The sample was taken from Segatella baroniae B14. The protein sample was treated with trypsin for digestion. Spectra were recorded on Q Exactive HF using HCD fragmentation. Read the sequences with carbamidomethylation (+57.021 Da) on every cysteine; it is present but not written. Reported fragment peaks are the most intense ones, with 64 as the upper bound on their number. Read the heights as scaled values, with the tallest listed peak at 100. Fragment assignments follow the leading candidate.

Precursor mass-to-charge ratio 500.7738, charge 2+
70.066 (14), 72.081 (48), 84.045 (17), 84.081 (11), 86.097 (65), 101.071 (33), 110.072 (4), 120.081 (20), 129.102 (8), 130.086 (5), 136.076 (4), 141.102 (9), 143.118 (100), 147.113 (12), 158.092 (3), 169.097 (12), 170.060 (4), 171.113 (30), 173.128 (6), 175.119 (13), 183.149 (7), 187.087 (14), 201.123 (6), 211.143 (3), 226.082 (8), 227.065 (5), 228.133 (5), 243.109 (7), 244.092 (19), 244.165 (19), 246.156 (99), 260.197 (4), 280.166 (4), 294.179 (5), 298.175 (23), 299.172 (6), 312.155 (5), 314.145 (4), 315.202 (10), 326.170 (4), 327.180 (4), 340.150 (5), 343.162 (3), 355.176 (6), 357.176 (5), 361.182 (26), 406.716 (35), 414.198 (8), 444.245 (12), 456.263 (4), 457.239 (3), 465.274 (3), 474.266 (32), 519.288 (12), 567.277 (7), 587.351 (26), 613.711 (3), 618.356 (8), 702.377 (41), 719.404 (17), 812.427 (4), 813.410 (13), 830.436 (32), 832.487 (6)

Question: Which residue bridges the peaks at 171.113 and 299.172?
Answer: Measured gap 128.059 versus residue mass 128.059: a match to glutamine (Q).

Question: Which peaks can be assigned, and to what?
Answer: {"y1 +R": 175.119, "y2 +A": 246.156, "y3 +D": 361.182, "y4 +L": 474.266, "y5 +I": 587.351, "y5++": 294.179, "y6 +D": 702.377, "y7 +Q": 830.436, "b2 +AV": 171.113, "b3 +Q": 299.172, "b4 +D": 414.198, "y1-NH3": 158.092, "y4-NH3": 457.239, "y7-H2O": 812.427, "y7-NH3": 813.410, "y7-H2O++": 406.716, "a2": 143.118, "int. VQ": 228.133, "int. QD": 244.092, "int. VQD": 343.162, "int. QDI": 357.176, "imm(V)": 72.081, "imm(Q-NH3)": 84.045, "imm(L/I)": 86.097, "imm(Q)": 101.071}

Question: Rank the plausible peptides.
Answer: AVQDILDAR 99%

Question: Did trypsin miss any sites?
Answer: No missed sites.

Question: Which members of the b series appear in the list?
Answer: b2, b3 and b4.

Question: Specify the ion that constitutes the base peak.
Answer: m/z 143.118 represents a2, namely the first 2 residues (AV), charge 1+, minus CO.

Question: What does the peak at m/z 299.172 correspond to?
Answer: The peak at m/z 299.172 belongs to b3, i.e. the first 3 residues (AVQ), charge 1+.